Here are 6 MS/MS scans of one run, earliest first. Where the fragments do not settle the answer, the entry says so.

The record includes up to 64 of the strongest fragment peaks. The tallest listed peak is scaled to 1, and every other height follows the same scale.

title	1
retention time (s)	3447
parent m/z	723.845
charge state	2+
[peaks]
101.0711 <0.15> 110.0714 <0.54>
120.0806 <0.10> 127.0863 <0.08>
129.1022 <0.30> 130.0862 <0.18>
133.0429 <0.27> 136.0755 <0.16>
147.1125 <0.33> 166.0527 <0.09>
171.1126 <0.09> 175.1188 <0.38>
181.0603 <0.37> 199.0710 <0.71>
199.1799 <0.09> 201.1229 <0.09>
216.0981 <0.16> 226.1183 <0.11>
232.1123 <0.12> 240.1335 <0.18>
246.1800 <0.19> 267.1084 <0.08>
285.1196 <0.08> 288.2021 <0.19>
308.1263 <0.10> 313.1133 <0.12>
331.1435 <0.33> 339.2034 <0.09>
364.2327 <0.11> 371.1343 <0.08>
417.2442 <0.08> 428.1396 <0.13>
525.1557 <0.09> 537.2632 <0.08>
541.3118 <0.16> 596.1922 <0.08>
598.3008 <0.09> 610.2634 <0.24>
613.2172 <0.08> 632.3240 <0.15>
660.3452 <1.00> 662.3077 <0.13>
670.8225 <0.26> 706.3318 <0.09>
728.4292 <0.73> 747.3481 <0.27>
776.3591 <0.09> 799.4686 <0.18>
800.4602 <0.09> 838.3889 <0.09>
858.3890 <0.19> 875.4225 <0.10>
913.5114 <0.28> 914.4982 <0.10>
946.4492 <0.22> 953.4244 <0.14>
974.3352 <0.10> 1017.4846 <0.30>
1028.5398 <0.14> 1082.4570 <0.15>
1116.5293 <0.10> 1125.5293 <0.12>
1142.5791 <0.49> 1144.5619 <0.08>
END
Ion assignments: 147.1125 -> y1+, 632.3240 -> y6+, 747.3481 -> y7+, 946.4492 -> y9+, 1017.4846 -> y10+, 171.1126 -> b2+, 331.1435 -> b3+, 129.1022 -> y1-H2O+, 130.0862 -> y1-NH3+, 858.3890 -> y8-NH3+, 101.0711 -> imm Q, 133.0429 -> imm C(cam)
Top candidate: LGC[+57.0215]VAAQN[+0.9840]GEDAIK
Confidence: very high
Matched intensity: 22%
Order not shown by the fragments: L1-G2, A6-Q7, G9-I13

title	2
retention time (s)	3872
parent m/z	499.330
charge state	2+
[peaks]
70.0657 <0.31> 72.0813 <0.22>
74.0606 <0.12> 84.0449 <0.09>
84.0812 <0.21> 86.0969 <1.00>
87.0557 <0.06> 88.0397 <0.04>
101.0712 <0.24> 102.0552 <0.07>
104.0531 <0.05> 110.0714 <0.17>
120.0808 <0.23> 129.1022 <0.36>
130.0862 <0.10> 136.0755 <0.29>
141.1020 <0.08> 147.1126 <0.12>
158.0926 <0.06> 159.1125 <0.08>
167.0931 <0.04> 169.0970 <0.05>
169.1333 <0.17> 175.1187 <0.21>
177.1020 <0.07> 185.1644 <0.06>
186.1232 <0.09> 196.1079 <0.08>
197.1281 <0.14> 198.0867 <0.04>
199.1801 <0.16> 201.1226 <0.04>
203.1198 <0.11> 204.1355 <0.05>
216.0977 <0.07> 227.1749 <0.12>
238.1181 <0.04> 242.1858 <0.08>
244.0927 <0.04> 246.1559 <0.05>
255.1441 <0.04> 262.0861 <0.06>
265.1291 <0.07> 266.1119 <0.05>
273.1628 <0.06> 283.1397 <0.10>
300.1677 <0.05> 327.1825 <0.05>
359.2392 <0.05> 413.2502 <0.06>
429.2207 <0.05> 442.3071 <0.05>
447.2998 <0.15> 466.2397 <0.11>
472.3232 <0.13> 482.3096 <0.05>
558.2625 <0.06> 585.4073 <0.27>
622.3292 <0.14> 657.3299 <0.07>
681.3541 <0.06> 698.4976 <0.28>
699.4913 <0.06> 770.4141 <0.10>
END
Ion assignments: 175.1187 -> y1+, 246.1559 -> y2+, 359.2392 -> y3+, 472.3232 -> y4+, 585.4073 -> y5+, 698.4976 -> y6+, 442.3071 -> y7++, 300.1677 -> b2+, 413.2502 -> b3+, 158.0926 -> y1-NH3+, 283.1397 -> b2-NH3+, 87.0557 -> a1+, 86.0969 -> imm L/I
Top candidate: NK[+57.0215]LILIAR
Confidence: low
Alternative assignments: [+57.0215]-NKLILIAR - very low
The fragments leave the site open.

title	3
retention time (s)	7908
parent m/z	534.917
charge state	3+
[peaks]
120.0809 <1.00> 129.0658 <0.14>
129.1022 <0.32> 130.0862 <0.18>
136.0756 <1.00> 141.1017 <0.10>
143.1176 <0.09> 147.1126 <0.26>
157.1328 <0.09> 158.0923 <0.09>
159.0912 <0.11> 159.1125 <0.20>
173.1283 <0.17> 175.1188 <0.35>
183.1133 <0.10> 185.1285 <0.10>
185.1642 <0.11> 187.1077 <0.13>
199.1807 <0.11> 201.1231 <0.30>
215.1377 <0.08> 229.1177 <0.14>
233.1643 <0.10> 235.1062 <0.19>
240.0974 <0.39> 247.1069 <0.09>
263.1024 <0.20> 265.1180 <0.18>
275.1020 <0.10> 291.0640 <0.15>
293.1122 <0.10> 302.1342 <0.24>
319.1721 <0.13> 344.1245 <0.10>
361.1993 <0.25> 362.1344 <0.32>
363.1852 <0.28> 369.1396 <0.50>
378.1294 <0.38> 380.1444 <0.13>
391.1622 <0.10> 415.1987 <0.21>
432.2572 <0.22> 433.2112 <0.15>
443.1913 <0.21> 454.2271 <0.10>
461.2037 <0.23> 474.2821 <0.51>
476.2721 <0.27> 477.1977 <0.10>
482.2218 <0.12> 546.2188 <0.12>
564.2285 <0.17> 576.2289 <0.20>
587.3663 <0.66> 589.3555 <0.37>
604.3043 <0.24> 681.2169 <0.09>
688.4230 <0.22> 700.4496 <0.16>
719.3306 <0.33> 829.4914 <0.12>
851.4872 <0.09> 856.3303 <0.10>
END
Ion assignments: 147.1126 -> y1+, 363.1852 -> y3+, 476.2721 -> y4+, 589.3555 -> y5+, 688.4230 -> y6+, 851.4872 -> y7+, 681.2169 -> b5+, 129.1022 -> y1-H2O+, 130.0862 -> y1-NH3+, 120.0809 -> imm F, 136.0756 -> imm Y
Top candidate: C[+57.0215]EFQ[+0.9840]DAYVLLSEK
Confidence: low

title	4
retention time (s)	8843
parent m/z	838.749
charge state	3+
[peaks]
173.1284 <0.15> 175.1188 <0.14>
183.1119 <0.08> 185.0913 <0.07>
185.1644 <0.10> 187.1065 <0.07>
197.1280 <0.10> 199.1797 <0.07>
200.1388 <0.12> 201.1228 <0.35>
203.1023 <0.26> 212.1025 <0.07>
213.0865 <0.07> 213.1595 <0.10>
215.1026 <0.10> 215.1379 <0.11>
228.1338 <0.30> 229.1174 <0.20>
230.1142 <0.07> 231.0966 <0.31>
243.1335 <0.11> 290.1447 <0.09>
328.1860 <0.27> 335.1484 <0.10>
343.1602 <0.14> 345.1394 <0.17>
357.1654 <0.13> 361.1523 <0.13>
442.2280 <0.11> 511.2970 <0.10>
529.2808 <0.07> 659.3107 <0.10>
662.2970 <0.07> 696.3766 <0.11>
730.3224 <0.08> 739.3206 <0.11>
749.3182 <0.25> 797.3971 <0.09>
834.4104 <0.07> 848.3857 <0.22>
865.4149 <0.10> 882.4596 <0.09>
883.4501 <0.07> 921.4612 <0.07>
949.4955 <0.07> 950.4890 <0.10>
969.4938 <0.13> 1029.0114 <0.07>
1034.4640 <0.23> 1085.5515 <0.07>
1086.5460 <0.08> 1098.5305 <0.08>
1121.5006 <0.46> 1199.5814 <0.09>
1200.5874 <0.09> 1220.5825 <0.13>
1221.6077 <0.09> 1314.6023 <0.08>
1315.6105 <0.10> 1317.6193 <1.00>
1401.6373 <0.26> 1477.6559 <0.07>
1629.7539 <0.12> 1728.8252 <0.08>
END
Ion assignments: 511.2970 -> y4+, 696.3766 -> y6+, 882.4596 -> y7+, 969.4938 -> y8+, 1098.5305 -> y9+, 1199.5814 -> y10+, 1314.6023 -> y11+, 1401.6373 -> y12+, 1629.7539 -> y14+, 1728.8252 -> y15+, 921.4612 -> y16++, 231.0966 -> b2+, 345.1394 -> b3+, 213.0865 -> b2-H2O+, 203.1023 -> a2+, 328.1860 -> int LDV, 343.1602 -> int NLD, 442.2280 -> int NLDV, 1200.5874 -> y10+ isotope, 1315.6105 -> y11+ isotope
Top candidate: TENLDVIVN[+0.9840]ISDTESWGQHVQK isolated at M+1
Confidence: high
Matched intensity: 30%
Order not shown by the fragments: T1-E2, L4-V6, N9-I10, G17-Q18, H19-K22

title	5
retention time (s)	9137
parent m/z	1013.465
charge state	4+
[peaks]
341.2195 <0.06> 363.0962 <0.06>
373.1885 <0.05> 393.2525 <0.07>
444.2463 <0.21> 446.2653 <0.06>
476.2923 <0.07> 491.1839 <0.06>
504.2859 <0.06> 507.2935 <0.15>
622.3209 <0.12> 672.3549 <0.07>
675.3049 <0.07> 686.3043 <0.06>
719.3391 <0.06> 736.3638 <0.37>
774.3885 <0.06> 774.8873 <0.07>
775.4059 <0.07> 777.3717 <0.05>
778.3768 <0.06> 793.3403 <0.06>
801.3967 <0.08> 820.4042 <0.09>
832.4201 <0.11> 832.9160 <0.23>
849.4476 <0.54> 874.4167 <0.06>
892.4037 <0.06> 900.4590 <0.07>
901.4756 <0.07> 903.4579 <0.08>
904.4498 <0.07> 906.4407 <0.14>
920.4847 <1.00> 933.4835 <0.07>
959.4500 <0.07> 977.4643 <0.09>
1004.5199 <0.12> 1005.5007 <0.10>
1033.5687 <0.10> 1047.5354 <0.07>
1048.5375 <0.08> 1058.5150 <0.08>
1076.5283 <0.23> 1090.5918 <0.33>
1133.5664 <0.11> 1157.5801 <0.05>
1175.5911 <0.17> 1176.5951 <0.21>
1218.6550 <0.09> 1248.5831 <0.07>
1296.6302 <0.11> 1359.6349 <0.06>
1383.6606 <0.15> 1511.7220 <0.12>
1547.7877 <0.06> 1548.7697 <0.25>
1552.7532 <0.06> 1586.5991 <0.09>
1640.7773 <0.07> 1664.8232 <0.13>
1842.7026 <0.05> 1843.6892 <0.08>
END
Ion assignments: 393.2525 -> y3+, 507.2935 -> y4+, 622.3209 -> y5+, 736.3638 -> y6+, 849.4476 -> y7+, 920.4847 -> y8+, 1033.5687 -> y9+, 1090.5918 -> y10+, 1218.6550 -> y12+, 341.2195 -> b4+, 504.2859 -> b5+, 977.4643 -> b9+, 1076.5283 -> b10+, 1175.5911 -> b11+, 719.3391 -> y6-NH3+, 832.4201 -> y7-NH3+, 903.4579 -> y8-NH3+, 1248.5831 -> y24-NH3++, 959.4500 -> b9-H2O+, 1058.5150 -> b10-H2O+, 1157.5801 -> b11-H2O+, 1048.5375 -> a10+, 363.0962 -> int SC[+57.0215]D, 1176.5951 -> b11+ isotope
Top candidate: GILGYTEDQVVSC[+57.0215]DFNSNSHSSTFDAGAGIALNDNFVK isolated at M+1
Confidence: very low
Alternative assignments: GILGYTEDQVVSC[+57.0215]DFNSN[+0.9840]SHSSTFDAGAGIALNDNFVK - very low; GILGYTEDQVVSC[+57.0215]DFN[+0.9840]SNSHSSTFDAGAGIALNDNFVK - very low

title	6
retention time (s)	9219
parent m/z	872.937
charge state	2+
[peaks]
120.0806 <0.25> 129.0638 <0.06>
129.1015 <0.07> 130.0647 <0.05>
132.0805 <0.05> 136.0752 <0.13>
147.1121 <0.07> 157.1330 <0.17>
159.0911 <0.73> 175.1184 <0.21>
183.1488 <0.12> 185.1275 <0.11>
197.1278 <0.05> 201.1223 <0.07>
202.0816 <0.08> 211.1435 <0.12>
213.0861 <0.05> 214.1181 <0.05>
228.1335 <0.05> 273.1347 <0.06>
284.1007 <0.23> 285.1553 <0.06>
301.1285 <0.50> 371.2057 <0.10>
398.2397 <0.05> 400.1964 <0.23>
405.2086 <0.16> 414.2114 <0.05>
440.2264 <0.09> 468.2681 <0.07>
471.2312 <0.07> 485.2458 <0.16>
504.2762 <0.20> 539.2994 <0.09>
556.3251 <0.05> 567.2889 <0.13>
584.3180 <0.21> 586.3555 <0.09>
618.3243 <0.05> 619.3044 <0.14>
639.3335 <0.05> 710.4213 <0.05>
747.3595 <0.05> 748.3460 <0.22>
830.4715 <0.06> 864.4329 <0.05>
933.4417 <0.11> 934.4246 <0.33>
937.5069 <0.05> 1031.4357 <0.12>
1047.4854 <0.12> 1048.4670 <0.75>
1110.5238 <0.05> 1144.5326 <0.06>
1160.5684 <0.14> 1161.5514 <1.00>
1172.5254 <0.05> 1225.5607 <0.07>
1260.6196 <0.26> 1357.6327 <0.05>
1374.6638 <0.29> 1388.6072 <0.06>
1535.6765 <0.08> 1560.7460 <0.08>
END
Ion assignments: 175.1184 -> y1+, 405.2086 -> y3+, 504.2762 -> y4+, 619.3044 -> y5+, 748.3460 -> y6+, 934.4246 -> y7+, 1048.4670 -> y8+, 1161.5514 -> y9+, 1260.6196 -> y10+, 1374.6638 -> y11+, 1560.7460 -> y12+, 185.1275 -> b2+, 371.2057 -> b3+, 485.2458 -> b4+, 584.3180 -> b5+, 1031.4357 -> y8-NH3+, 1144.5326 -> y9-NH3+, 1357.6327 -> y11-NH3+, 567.2889 -> b5-NH3+, 157.1330 -> a2+, 556.3251 -> a5+, 201.1223 -> int VT, 214.1181 -> int NV, 228.1335 -> int IN, 273.1347 -> int WN-CO, 301.1285 -> int WN, 400.1964 -> int WNV, 414.2114 -> int IWN, 159.0911 -> imm W
Top candidate: AIWNVINWEN[+0.9840]VTER
Confidence: very high
Matched intensity: 69%
Order not shown by the fragments: A1-I2, T12-E13

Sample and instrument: This sample is of Mus musculus origin. Recorded for this sample: genotype: wild type. Enzyme: trypsin. The measurements used Q Exactive Plus as the mass spectrometer and HCD for fragmentation.